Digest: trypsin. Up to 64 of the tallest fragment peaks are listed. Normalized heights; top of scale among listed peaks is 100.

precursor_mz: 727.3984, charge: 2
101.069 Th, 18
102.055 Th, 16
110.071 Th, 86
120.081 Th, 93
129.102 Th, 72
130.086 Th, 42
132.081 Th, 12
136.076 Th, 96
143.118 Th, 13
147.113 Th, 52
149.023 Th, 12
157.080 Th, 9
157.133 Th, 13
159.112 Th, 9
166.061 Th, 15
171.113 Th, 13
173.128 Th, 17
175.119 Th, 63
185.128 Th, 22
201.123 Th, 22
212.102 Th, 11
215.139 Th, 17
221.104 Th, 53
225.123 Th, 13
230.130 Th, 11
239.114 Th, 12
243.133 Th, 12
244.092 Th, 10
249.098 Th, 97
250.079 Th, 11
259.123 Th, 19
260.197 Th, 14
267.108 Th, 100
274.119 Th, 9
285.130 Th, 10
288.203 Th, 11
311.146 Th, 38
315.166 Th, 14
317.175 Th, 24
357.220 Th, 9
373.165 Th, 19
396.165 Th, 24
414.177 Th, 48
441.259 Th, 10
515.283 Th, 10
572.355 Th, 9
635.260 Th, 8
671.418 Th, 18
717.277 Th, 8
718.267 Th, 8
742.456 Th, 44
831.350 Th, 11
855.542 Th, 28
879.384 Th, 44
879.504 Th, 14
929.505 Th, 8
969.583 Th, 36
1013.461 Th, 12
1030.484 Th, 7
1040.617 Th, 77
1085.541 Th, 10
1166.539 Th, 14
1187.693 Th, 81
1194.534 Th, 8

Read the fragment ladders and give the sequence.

Charge 2+ and m/z 727.3984 put the neutral mass of the precursor at 1452.782 Da.

Stepping through the y ions from the C-terminus, beginning from water plus a proton (19.018):
y1 175.119: +156.101 = R
y2 288.203: +113.084 = L/I
y? 572.355: +284.152 = possibly Q + R
y? 671.418: +99.063 = V
y? 742.456: +71.038 = A
y? 855.542: +113.086 = L/I
y? 969.583: +114.041 = N
y? 1040.617: +71.034 = A
y? 1187.693: +147.076 = F
Mass difference, last y ion to MH+: 266.10 = possibly E + H

b-ion ladder, read starting at the N-terminus, from a single proton (1.007):
b2 267.108: +266.101 = possibly E + H
b3 414.177: +147.069 = F

These singly charged ions give only part of the sequence: (266.101 Da)FANLAV(284.152 Da)LR. L is written for L/I.

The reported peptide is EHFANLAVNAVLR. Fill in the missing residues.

- EH: calculated 266.102, observed 266.101
- NAV: calculated 284.148, observed 284.152
Its calculated mass is 1452.784 Da, and the precursor gives 1452.782.

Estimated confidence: 0.99
Assigned peaks:
m/z 267.108: b2
m/z 249.098: b2-H2O
m/z 120.081: imm. F
m/z 110.071: imm. H
m/z 1187.693: y11
m/z 1040.617: y10
m/z 175.119: y1
m/z 414.177: b3
m/z 742.456: y7
m/z 969.583: y9
m/z 855.542: y8
m/z 396.165: b3-H2O
m/z 185.128: int. LA
m/z 671.418: y6
m/z 102.055: a1
m/z 171.113: int. AV
m/z 143.118: int. AV-CO
m/z 157.133: int. LA-CO
m/z 239.114: a2
m/z 288.203: y2
m/z 572.355: y5